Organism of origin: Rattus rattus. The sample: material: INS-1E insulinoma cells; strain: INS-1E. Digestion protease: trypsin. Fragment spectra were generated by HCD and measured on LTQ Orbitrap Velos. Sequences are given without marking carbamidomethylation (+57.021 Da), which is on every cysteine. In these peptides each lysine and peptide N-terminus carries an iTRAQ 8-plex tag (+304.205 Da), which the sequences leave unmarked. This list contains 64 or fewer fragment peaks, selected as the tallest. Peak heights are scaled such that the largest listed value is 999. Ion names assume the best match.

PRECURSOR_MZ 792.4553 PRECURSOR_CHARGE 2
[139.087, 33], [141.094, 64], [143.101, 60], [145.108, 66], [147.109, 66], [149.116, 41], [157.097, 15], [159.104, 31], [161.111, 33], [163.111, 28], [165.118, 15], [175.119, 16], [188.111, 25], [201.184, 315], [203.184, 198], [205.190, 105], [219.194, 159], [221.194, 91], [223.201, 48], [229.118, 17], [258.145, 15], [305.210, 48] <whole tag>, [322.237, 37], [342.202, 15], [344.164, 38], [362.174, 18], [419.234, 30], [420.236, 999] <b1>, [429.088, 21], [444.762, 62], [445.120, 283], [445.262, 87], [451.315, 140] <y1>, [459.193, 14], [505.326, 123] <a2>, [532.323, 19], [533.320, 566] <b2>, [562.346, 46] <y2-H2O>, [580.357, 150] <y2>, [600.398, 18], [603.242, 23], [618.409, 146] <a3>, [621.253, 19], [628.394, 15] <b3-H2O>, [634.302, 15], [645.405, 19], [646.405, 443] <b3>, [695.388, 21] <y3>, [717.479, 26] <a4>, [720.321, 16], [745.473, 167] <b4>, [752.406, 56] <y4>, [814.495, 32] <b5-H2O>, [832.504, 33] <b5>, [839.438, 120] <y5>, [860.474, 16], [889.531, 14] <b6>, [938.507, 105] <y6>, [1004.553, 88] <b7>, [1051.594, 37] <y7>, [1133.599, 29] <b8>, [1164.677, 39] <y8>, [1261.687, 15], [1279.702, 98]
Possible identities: {"DLIVSGDEK": "almost certain"}
Chemical formula: C55[13C]14H118N16[15N]2O23; Explained intensity: 60%; Cleavages seen: 8 of 8; From protein: Gem-associated protein 5 (Gemin5, D3ZGD0); Protein positions: 123-131; Observed mass: 1582.896 Da; Order not shown by the fragments: none